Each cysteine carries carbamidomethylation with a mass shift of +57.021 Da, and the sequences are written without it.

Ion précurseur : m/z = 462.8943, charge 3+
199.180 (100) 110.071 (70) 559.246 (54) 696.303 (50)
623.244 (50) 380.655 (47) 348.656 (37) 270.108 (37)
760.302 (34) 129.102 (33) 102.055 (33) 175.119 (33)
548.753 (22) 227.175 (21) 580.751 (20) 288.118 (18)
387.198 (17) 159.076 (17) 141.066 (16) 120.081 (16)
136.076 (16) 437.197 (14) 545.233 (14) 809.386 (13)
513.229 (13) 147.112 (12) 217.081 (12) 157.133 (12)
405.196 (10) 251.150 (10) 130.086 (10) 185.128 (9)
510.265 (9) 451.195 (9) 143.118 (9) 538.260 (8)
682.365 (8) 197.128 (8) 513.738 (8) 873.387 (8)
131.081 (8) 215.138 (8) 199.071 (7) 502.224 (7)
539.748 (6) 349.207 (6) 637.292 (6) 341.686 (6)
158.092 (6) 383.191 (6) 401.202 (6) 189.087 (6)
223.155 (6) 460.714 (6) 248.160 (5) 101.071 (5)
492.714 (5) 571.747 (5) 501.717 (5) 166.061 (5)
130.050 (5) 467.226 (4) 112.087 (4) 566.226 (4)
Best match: LLASELHGDM(ox)ER 99%
Chemical formula: C57H95N17O21S | Calculated mass: 1385.6609 Da | Source protein: Annexin (PTTT1_LOCUS43876, A0A8J9TVY7) | Protein positions: 148-159 | Species: Phaeodactylum tricornutum
Fragment assignments: 175.119 [y1]; 451.195 [y3]; 566.226 [y4]; 623.244 [y5]; 760.302 [y6]; 380.655 [y6^2]; 873.387 [y7]; 437.197 [y7^2]; 501.717 [y8^2]; 545.233 [y9^2]; 580.751 [y10^2]; 637.292 [y11^2]; 227.175 [b2]; 158.092 [y1-17]; 387.198 [y3-64]; 502.224 [y4-64]; 559.246 [y5-64]; 696.303 [y6-64]; 348.656 [y6-64^2]; 809.386 [y7-64]; 405.196 [y7-64^2]; 492.714 [y8-18^2]; 548.753 [y10-64^2]; 571.747 [y10-18^2]; 199.180 [a2]; 131.081 [internal AS-28]; 141.066 [internal AS-18]; 157.133 [internal LA-28]; 159.076 [internal AS]; 185.128 [internal LA]; 189.087 [internal SE-28]; 199.071 [internal SE-18]; 217.081 [internal SE]; 223.155 [internal LH-28]; 251.150 [internal LH]; 270.108 [internal ASE-18]; 288.118 [internal ASE]; 401.202 [internal LASE]; 467.226 [internal SELH]; 102.055 [imm(E)]; 110.071 [imm(H)]; 112.087 [imm(R-17)]

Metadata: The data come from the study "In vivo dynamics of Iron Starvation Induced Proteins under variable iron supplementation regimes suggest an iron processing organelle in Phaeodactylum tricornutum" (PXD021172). The sample derives from Phaeodactylum tricornutum. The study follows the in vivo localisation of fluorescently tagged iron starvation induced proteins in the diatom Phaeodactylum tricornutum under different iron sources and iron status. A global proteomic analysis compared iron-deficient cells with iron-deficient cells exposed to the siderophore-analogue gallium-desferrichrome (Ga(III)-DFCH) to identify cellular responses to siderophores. Experimental condition: material: cells. The proteins had been digested by trypsin. For these measurements the instrument was Q Exactive Plus.